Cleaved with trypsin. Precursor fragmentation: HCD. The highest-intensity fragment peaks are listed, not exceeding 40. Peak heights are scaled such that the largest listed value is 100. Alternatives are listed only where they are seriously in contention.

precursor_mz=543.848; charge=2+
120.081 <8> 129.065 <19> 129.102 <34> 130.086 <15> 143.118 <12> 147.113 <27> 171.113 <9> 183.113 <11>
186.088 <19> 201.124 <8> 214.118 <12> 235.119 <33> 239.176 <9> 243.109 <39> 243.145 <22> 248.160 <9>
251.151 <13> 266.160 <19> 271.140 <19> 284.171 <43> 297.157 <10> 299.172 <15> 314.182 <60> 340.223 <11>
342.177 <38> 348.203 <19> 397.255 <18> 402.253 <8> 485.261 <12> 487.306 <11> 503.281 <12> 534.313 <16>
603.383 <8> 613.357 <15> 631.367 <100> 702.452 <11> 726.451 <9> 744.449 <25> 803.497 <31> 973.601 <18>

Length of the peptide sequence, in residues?
Its length is 10 residues.

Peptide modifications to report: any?
No, none.

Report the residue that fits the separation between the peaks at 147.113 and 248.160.
Gap of 101.047 observed, consistent with residue mass 101.048 for threonine (T).

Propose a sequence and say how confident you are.
IGITVNKLTK (prob. 99%)

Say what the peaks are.
147.11 = y1, 248.16 = y2, 603.38 = y5, 702.45 = y6, 803.50 = y7, 402.25 = y7^2, 973.60 = y9, 487.31 = y9^2, 171.11 = b2, 726.45 = b7, 129.10 = y1-18, 130.09 = y1-17, 143.12 = a2

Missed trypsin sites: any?
Cleavage was missed after K7, for a total of 1.

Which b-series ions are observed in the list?
b2 and b7.

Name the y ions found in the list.
y1, y2, y5, y6, y7 and y9.